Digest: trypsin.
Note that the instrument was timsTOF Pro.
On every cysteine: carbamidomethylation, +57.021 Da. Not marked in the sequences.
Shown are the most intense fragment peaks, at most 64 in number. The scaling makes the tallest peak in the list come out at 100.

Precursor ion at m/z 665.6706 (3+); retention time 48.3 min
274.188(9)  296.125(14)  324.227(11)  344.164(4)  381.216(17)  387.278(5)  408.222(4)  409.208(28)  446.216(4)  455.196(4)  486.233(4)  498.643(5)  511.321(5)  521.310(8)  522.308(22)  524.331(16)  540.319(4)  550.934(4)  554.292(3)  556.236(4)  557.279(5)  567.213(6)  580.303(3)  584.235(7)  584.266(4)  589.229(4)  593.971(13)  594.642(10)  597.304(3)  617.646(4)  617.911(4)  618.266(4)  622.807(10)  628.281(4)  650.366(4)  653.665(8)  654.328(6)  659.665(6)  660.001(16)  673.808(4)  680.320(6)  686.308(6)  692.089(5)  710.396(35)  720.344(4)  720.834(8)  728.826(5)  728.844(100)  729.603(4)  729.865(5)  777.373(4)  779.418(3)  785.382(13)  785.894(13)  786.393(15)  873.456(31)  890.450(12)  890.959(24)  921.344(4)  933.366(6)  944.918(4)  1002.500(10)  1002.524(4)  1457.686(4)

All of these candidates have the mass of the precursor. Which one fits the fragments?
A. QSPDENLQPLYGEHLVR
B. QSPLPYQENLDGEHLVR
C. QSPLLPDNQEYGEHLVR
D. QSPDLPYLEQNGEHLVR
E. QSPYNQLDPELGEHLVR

Candidate C: QSPLLPDNQEYGEHLVR.

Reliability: secure, 99%
Ion assignments:
274.19  y2
296.13  b3-NH3
324.23  PLL internal
387.28  y3
408.22  b4-H2O
409.21  b4-NH3
521.31  b5-H2O
524.33  y4
557.28  y9-NH3++
584.24  PDNQE internal
593.97  y15+++
622.81  y10++
659.67  p-H2O+++
660.00  p-NH3+++
680.32  y11++
710.40  y6
728.84  y12++
785.38  y13++
873.46  y7
890.45  y15++
890.96  y15++ isotope
1002.50  y8